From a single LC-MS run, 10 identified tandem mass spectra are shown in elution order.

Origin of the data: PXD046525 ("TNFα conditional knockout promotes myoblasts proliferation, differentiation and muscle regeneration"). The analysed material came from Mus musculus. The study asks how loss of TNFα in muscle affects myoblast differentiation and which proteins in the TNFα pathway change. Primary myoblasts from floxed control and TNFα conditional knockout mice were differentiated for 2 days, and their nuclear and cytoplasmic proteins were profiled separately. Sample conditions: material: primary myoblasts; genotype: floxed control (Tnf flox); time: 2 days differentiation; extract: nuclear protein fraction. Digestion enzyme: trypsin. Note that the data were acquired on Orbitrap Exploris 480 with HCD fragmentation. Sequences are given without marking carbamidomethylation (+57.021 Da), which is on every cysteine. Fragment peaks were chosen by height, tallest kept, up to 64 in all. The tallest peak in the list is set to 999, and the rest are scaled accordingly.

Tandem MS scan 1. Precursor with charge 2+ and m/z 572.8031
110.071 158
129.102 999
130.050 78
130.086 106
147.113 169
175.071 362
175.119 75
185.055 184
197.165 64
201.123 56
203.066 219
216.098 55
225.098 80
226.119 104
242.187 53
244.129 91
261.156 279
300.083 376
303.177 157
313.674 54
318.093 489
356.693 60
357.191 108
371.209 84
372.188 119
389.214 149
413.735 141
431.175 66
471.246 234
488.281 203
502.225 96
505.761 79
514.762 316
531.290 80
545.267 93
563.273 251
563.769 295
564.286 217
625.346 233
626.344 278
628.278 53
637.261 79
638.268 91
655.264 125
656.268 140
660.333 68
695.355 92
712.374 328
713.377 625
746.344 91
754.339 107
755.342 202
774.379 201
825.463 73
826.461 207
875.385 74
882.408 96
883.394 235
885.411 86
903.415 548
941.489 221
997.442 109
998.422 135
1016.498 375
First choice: KLENEVEQR
Conf.: 0.99
Calculated mass: 1143.5884 Da | Intensity explained: 22%
Peak assignments: 713.377 b6; 903.415 y7; 1016.498 y8; 564.286 precursor-NH3^2; 774.379 y6; 303.177 y2; 357.191 b6^2; 885.411 y7-H2O; 531.290 y4; 175.119 y1; 660.333 y5; 242.187 b2
Probable second peptide in the scan: DSDLSHVQNK [z=2] - 147.113 y1; 203.066 b2; 261.156 y2; 318.093 b3; 389.214 y3; 431.175 b4; 488.281 y4; 625.346 y5; 655.264 b6; 712.374 y6; 754.339 b7; 825.463 y7

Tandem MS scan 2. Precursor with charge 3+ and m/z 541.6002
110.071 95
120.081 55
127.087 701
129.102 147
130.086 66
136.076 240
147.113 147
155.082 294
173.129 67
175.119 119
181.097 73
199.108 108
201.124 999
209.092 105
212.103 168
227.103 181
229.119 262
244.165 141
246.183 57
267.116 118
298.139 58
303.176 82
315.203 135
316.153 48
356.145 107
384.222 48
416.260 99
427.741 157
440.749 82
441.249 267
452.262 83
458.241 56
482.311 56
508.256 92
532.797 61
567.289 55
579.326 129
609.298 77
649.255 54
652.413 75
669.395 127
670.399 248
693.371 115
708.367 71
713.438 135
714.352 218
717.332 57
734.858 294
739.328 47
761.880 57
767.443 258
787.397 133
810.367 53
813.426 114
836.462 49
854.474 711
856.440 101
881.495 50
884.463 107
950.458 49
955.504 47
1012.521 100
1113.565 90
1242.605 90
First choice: GPPEETGAAVFDHPAK
Conf.: 0.99
Calculated mass: 1621.7736 Da | Intensity explained: 48%
Peak assignments: 201.124 y2-NH3; 127.087 a2; 734.858 y14^2; 155.082 b2; 714.352 y6; 227.103 int. PE; 147.113 y1; 129.102 y1-H2O; 315.203 y3; 813.426 y7; 199.108 int. PE-CO; 356.145 int. PEE; 884.463 y8; 209.092 int. PE-H2O; 1012.521 y10; 110.071 imm H; 1113.565 y11; 1242.605 y12; 452.262 y4; 130.086 y1-NH3; 120.081 imm F; 567.289 y5; 810.367 b9; 739.328 b8; 955.504 y9

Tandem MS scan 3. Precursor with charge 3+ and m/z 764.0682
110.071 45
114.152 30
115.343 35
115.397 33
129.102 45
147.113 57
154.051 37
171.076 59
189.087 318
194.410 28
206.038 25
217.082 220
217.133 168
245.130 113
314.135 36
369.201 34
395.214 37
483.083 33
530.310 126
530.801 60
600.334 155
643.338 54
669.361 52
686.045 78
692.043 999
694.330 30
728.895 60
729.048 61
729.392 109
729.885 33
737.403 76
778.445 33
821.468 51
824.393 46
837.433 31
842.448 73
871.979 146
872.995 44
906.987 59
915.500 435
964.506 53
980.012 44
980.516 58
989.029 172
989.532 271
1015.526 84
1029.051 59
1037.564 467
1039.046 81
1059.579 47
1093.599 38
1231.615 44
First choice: SEPFSTSLRPEPPKHPENIK
Conf.: 0.99
Calculated mass: 2289.1753 Da | Intensity explained: 78%
Peak assignments: 692.043 y18^3; 1037.564 y18^2; 915.500 y16^2; 189.087 a2; 989.532 y17^2 iso1; 217.082 b2; 989.029 y17^2; 217.133 int. PF-CO; 600.334 y5; 871.979 y15^2; 530.310 y9^2; 245.130 int. PF; 737.403 y6; 1029.051 y18-NH3^2; 906.987 y16-NH3^2; 980.516 y17-NH3^2; 147.113 y1; 643.338 y11^2; 821.468 y14^2; 1059.579 y9; 129.102 y1-H2O; 110.071 imm H; 980.012 y17-H2O^2; 1231.615 b11; 314.135 b3; 369.201 y6^2; 837.433 b15-NH3^2

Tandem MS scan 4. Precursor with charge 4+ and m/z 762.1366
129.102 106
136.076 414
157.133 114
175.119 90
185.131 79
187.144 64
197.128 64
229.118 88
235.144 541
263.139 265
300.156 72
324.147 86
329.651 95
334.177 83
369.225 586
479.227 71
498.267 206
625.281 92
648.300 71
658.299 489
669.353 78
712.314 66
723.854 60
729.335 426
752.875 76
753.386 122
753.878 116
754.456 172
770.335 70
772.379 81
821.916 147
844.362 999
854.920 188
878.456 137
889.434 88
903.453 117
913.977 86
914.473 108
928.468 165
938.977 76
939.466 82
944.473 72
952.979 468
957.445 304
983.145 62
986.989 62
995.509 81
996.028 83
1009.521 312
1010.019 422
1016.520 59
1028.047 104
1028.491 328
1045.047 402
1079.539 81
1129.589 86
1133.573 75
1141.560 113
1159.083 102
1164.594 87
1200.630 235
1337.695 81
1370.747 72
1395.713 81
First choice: VYAENAAGIGKPSHPSEPVLAIDACEPPR
Conf.: 0.99
Calculated mass: 3044.5026 Da | Intensity explained: 72%
Peak assignments: 844.362 y7; 369.225 y3; 235.144 a2; 658.299 y5; 952.979 b19^2; 729.335 y6; 1010.019 b20^2 iso1; 136.076 imm Y; 1045.047 b21^2; 1028.491 y9; 1009.521 b20^2; 957.445 y8; 263.139 b2; 498.267 y4; 854.920 b17^2; 928.468 y27^3; 903.453 b18^2; 1141.560 y10; 329.651 y5^2; 175.119 y1; 229.118 int. ID; 889.434 b9; 334.177 b3; 1337.695 y12; 1395.713 b14; 669.353 y12^2; 944.473 b19-NH3^2; 300.156 int. AID; 479.227 y8^2; 648.300 b6; 712.314 y6-NH3; 197.128 int. PV

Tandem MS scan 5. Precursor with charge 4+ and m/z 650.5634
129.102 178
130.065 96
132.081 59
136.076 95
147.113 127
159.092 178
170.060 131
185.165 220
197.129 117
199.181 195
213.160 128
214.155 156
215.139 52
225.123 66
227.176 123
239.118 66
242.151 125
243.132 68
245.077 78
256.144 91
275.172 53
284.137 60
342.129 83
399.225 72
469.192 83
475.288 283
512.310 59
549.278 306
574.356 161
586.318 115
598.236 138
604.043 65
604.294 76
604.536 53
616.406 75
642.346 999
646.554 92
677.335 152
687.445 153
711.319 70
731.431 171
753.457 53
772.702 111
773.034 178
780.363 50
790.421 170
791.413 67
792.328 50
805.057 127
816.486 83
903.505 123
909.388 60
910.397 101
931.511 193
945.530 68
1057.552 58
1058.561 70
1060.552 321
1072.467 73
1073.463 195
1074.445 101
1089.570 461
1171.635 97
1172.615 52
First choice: WPPEDDVCKTEAPEDVDLDLKK
Conf.: 0.90
Calculated mass: 2598.2159 Da | Intensity explained: 22%
Peak assignments: 159.092 imm W; 773.034 y20^3 iso1; 129.102 y1-H2O; 731.431 y6; 147.113 y1; 805.057 y21^3; 586.318 y10^2; 772.702 y20^3; 1171.635 y10; 256.144 a2; 604.294 y21^4 iso1; 616.406 y5; 1058.561 y9-NH3 iso1; 945.530 y8; 604.043 y21^4; 284.137 b2; 1057.552 y9-NH3
Probable second peptide in the scan: QLEDELVSLQK [z=2] - 242.151 b2; 275.172 y2; 475.288 y4; 574.356 y5; 687.445 y6; 816.486 y7; 931.511 y8; 1060.552 y9

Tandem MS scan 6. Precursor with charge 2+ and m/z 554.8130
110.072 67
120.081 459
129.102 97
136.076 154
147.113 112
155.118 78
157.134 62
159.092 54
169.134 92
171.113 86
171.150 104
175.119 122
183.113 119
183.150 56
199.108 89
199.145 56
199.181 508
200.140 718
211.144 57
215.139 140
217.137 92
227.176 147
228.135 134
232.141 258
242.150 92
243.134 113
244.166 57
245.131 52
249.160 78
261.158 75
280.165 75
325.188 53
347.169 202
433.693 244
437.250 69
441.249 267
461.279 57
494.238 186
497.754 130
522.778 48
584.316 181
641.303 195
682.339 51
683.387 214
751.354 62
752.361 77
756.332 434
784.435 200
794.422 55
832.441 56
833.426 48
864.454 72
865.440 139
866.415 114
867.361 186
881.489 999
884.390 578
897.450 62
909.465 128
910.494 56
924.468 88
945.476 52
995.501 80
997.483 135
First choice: NLPTVFVYR
Conf.: 0.99
Calculated mass: 1107.6077 Da | Intensity explained: 37%
Peak assignments: 881.489 y7; 200.140 a2; 120.081 imm F; 441.249 y7^2; 683.387 y5; 784.435 y6; 584.316 y4; 136.076 imm Y; 228.135 b2; 175.119 y1; 864.454 y7-NH3; 437.250 y3; 325.188 b3

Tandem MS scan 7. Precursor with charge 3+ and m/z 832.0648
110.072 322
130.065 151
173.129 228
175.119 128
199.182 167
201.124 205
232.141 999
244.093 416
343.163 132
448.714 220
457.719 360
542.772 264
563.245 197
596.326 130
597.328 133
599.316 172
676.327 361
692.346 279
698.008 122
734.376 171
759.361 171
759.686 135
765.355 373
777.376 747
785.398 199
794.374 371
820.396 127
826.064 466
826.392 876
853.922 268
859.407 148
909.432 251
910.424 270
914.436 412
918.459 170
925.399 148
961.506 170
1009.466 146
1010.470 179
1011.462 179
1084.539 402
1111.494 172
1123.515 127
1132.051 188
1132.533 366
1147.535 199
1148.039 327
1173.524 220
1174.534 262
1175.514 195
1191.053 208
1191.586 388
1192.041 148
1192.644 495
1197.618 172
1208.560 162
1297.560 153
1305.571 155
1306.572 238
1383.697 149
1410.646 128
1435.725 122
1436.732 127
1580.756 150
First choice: LSSDQEQHWWIGLHTLESDGR
Conf.: 0.99
Calculated mass: 2493.1673 Da | Intensity explained: 66%
Peak assignments: 232.141 y2; 826.392 precursor-NH3^3; 777.376 y7; 826.064 precursor-H2O^3; 244.093 int. DQ; 914.436 y8; 1084.539 y10; 765.355 y19^3; 794.374 y20^3; 676.327 y6; 457.719 y8^2; 1148.039 y19^2 iso1; 110.072 imm H; 692.346 y12^2; 853.922 y14^2; 542.772 y10^2; 909.432 y15-NH3^2; 173.129 a2; 448.714 y8-H2O^2; 1191.053 y20^2; 201.124 b2; 1147.535 y19^2; 785.398 y13^2; 563.245 y5; 1197.618 y11; 599.316 y11^2; 1111.494 b9; 759.361 y7-H2O; 1297.560 b10; 1580.756 b13; 1383.697 y12; 925.399 b8; 859.407 b14^2; 1410.646 b11; 175.119 y1; 1123.515 b19-NH3^2

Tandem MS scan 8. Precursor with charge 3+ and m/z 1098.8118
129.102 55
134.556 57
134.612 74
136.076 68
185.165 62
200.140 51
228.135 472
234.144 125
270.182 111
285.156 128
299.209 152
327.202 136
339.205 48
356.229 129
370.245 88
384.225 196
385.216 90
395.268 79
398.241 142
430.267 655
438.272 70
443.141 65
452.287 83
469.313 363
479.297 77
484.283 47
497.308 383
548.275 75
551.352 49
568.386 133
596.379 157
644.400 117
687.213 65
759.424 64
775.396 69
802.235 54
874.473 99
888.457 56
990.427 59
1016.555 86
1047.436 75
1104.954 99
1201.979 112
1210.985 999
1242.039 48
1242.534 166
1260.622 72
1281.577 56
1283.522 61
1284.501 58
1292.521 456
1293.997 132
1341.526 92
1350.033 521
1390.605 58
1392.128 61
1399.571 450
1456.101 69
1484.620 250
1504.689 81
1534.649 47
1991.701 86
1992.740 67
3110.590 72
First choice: GGLVGLVDYPDDDEDDDEDEDKEDTLPVSK
Conf.: 0.99
Calculated mass: 3293.4107 Da | Intensity explained: 77%
Peak assignments: 1210.985 y21^2; 430.267 y4; 1350.033 y23^2; 228.135 b3; 1292.521 y22^2; 1399.571 y24^2; 497.308 b6; 469.313 a6; 1484.620 y26^2; 384.225 b5; 596.379 b7; 299.209 a4; 327.202 b4; 568.386 a7; 356.229 a5; 234.144 y2; 644.400 y6; 1201.979 y21-H2O^2; 270.182 int. GLV; 1104.954 y19^2; 874.473 b9; 1341.526 y23-NH3^2; 1016.555 y9; 1504.689 y13; 479.297 b6-H2O; 1047.436 y18^2; 1260.622 y11; 1456.101 y25^2; 136.076 imm Y; 687.213 int. PDDDED; 443.141 int. PDDD; 759.424 y7; 1283.522 y22-H2O^2; 888.457 y8; 129.102 y1-H2O; 200.140 a3

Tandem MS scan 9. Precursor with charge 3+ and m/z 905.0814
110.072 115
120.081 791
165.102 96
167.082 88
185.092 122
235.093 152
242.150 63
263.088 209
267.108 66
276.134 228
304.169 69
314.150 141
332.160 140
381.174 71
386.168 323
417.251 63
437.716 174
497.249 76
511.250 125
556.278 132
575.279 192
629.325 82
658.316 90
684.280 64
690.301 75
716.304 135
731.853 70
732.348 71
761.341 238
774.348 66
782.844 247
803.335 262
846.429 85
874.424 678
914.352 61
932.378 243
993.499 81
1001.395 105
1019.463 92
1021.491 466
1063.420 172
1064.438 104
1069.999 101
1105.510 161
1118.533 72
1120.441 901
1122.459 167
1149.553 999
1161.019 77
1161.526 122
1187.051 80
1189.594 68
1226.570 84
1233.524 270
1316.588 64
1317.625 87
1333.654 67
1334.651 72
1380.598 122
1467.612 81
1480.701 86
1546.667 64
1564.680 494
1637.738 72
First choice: MMLQATGETITEDDIEELMKDGDK
Conf.: 0.90
Calculated mass: 2712.2180 Da | Intensity explained: 13%
Peak assignments: 263.088 b2; 575.279 b5; 1105.510 y20^2; 235.093 a2; 716.304 b7-NH3; 1161.526 y21-NH3^2 iso1; 1069.999 y19^2; 1019.463 y18^2; 658.316 b6-H2O; 1226.570 b22^2; 1161.019 y21-NH3^2; 1637.738 y14

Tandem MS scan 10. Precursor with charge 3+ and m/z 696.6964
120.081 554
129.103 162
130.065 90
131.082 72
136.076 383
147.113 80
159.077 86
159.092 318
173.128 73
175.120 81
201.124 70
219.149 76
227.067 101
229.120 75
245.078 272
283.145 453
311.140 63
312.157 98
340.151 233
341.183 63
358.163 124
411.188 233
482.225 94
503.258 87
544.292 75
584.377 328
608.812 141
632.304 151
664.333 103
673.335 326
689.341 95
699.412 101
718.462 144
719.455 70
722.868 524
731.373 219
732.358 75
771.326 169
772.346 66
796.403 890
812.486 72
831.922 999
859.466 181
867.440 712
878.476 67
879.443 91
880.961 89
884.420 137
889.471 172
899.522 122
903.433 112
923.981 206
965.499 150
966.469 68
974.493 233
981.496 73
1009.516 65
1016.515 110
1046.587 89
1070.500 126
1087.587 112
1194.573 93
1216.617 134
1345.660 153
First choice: FYPDKIDYFSLDPLNIK
Conf.: 0.90
Calculated mass: 2087.0615 Da | Intensity explained: 24%
Peak assignments: 120.081 imm F; 283.145 a2; 136.076 imm Y; 584.377 y5; 889.471 y15^2; 129.103 y1-H2O; 899.522 y8; 699.412 y6; 1046.587 y9; 880.961 y15-NH3^2; 147.113 y1; 732.358 int. PDKIDY; 812.486 y7; 341.183 int. PDK; 311.140 b2
Probable second peptide in the scan: EDLAAFVEELDKVEAQER [z=3] - 175.120 y1; 245.078 b2; 358.163 b3; 503.258 y4; 632.304 y5; 731.373 y6; 859.466 y7; 974.493 y8; 1216.617 y10; 1345.660 y11